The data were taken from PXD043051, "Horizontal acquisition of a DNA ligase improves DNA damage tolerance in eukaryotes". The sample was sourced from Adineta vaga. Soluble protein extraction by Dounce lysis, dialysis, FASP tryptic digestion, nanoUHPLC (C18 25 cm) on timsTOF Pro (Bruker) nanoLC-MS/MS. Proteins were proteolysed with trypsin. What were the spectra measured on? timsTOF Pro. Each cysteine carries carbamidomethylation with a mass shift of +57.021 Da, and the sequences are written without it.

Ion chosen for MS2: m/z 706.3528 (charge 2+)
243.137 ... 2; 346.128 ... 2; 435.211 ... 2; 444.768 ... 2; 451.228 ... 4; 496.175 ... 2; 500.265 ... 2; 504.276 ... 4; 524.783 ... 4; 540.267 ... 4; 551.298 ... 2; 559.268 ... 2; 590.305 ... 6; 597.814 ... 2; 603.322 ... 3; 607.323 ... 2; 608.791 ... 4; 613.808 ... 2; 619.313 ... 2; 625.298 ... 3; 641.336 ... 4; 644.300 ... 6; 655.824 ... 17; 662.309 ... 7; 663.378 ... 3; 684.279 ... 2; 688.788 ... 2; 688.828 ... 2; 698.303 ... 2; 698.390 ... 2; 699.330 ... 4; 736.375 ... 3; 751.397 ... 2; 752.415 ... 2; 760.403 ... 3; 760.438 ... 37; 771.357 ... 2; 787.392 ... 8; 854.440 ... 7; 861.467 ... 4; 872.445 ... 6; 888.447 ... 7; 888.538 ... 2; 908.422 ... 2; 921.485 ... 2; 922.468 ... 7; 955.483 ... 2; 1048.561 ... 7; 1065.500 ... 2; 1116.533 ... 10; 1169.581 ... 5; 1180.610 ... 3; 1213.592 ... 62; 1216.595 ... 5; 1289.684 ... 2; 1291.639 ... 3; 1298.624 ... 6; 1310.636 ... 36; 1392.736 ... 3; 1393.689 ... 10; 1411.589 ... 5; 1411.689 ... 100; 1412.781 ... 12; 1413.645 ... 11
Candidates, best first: {"TPPPMTPADIESR": "99%"}
Mods: none | Elemental formula: C60H98N16O21S | Monoisotopic mass: 1410.6813 Da | Mass error: +6.9 ppm | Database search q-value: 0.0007 | Precursor neutral mass: 1410.691 Da | Order not shown by the fragments: P4-M5, P7-A8, I10-R13
Peak assignments: 504.276 is y4; 619.313 is y5; 625.298 is b6; 655.824 is y12++; 787.392 is y7; 888.447 is y8; 908.422 is b9; 1116.533 is y10; 1213.592 is y11; 1310.636 is y12; 1411.689 is precursor